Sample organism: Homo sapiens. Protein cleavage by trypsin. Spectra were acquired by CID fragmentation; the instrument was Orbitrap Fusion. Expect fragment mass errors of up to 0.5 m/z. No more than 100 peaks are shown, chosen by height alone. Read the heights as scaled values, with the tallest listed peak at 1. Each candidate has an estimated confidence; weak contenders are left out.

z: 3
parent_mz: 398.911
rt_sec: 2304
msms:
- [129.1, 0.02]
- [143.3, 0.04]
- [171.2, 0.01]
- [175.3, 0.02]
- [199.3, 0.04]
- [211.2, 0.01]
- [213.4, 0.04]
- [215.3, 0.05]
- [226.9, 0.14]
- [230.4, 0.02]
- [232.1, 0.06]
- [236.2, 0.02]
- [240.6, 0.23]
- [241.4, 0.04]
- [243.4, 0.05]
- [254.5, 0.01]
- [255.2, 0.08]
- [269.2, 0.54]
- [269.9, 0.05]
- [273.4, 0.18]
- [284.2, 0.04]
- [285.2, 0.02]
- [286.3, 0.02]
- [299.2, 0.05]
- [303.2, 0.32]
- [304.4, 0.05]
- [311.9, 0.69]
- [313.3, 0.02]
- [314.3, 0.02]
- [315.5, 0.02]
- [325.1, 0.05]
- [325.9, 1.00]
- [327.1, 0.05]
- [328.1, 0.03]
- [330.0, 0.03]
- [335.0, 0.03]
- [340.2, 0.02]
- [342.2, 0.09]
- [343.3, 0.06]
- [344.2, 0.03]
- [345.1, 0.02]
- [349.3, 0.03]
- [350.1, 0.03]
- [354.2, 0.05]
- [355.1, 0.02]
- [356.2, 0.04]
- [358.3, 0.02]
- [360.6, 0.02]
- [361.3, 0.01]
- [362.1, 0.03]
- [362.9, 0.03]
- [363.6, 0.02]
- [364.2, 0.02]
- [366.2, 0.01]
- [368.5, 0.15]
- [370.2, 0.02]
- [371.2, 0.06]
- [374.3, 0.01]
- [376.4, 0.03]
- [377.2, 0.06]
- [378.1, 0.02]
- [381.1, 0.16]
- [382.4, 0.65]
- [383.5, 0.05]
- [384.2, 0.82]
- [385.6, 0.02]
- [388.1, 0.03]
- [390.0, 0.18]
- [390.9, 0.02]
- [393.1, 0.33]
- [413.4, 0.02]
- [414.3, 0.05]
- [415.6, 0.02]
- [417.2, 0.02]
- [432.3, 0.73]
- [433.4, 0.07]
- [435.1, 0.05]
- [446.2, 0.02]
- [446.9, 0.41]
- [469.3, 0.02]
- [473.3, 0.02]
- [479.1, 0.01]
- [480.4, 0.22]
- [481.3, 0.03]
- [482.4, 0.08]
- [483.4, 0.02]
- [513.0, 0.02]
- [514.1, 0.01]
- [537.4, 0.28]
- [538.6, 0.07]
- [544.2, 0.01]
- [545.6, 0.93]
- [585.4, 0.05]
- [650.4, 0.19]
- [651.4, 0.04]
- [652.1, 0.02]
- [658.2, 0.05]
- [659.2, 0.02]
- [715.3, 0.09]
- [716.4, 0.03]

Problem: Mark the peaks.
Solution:
175.3	y1
232.1	y2
303.2	y3
432.3	y4
545.6	y5
273.4	y5^2
715.3	y7
480.4	b2
240.6	b2^2
537.4	b3
269.2	b3^2
650.4	b4
325.9	b4^2
382.4	b5^2
446.9	b6^2
393.1	p-H2O^3
433.4	y4+i
481.3	b2+i
651.4	b4+i
716.4	y7+i

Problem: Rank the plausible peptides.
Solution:
#1 (tmt)-IHGLLEAGR [0.99]

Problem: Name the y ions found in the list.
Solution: y1, y2, y3, y4, y5 and y7.

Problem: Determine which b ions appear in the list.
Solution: b2, b3, b4, b5 and b6.

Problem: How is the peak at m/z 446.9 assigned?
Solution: The identity of the m/z 446.9 peak is b6^2: the first 6 residues (IHGLLE), charge 2+.